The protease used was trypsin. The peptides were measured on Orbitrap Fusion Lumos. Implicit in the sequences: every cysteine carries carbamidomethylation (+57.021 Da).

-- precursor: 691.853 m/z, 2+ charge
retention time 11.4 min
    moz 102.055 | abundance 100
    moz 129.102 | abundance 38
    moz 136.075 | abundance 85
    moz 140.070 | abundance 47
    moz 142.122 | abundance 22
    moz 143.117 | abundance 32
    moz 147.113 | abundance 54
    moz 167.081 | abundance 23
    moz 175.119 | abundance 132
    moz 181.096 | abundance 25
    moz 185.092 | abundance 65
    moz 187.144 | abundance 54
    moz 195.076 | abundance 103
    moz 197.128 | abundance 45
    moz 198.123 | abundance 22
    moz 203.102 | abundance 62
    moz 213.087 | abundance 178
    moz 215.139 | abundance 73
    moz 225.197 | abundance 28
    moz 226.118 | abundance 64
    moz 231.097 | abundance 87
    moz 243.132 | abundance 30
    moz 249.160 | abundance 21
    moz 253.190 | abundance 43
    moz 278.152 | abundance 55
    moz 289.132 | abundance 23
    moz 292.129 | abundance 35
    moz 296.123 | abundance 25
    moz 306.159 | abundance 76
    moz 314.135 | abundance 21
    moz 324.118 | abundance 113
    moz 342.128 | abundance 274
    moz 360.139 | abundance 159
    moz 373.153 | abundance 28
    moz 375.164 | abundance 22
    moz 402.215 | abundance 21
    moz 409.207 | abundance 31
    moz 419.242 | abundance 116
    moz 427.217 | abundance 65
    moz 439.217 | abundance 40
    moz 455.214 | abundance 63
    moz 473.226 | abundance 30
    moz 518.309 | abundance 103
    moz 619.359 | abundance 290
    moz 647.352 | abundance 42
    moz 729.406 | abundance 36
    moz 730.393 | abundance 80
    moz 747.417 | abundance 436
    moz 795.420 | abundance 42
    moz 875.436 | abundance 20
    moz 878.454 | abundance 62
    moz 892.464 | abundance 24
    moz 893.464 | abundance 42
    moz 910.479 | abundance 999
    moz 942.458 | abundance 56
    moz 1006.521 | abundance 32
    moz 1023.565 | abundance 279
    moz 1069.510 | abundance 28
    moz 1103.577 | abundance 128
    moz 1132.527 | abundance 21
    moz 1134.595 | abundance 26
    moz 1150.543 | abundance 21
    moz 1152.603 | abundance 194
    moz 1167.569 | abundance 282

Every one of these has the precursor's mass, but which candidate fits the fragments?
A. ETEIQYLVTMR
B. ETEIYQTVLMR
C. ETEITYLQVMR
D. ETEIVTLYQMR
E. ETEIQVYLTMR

ETEIYQTVLMR, candidate B. The b and y ions that match come to 9 for A, 12 for B, 8 for C, 8 for D and 8 for E.

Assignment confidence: 0.99
Identified fragments:
175.12	y1
306.16	y2
419.24	y3
518.31	y4
619.36	y5
747.42	y6
910.48	y7
1023.57	y8
1152.60	y9
231.10	b2
360.14	b3
473.23	b4
289.13	y2-NH3
402.22	y3-NH3
729.41	y6-H2O
730.39	y6-NH3
892.46	y7-H2O
1134.60	y9-H2O
213.09	b2-H2O
342.13	b3-H2O
455.21	b4-H2O
102.06	a1
203.10	a2
215.14	internal-EI-CO
243.13	internal-EI
292.13	internal-YQ
136.08	immonium Y